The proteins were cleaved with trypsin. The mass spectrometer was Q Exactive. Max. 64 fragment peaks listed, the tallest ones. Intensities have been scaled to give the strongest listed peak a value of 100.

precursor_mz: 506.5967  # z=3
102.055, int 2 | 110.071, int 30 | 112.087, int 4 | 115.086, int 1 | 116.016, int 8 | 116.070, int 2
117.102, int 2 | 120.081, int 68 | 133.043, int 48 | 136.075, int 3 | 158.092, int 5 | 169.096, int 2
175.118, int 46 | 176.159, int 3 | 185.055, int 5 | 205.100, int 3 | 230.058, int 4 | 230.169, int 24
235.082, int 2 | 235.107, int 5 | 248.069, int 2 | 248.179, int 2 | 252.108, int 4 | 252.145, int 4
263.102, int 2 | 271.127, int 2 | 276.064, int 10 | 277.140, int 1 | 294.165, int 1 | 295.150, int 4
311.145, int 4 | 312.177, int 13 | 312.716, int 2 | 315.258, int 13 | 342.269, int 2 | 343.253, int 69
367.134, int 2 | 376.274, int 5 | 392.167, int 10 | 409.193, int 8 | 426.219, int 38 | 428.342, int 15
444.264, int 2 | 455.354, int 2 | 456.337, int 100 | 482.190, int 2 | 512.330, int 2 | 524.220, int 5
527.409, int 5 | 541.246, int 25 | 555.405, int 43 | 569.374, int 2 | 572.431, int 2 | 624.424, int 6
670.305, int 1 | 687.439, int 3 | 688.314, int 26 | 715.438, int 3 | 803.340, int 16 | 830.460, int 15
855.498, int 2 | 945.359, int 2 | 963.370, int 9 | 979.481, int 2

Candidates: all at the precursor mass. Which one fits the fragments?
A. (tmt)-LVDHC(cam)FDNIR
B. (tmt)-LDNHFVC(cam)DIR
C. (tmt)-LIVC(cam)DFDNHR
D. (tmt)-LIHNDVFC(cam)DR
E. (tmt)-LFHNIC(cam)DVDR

C, which is (tmt)-LIVC(cam)DFDNHR.

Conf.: 99%
Fragment matches:
110.071: imm(H)
112.087: imm(R-NH3)
120.081: imm(F)
133.043: imm(C(cam))
158.092: y1-NH3
175.118: y1
205.100: y3-NH3 2+
230.169: whole tag
235.107: DF-CO internal
248.069: C(cam)D-CO internal
252.108: NH internal
263.102: DF internal
271.127: y4 2+
276.064: C(cam)D internal
294.165: y2-H2O
295.150: y2-NH3
312.177: y2
315.258: a1
343.253: b1
367.134: DNH internal
409.193: y3-NH3
426.219: y3
428.342: a2
456.337: b2
482.190: y7 2+
524.220: y4-NH3
527.409: a3
541.246: y4
555.405: b3
670.305: y5-H2O
687.439: a4
688.314: y5
715.438: b4
803.340: y6
830.460: b5
945.359: y7-H2O
963.370: y7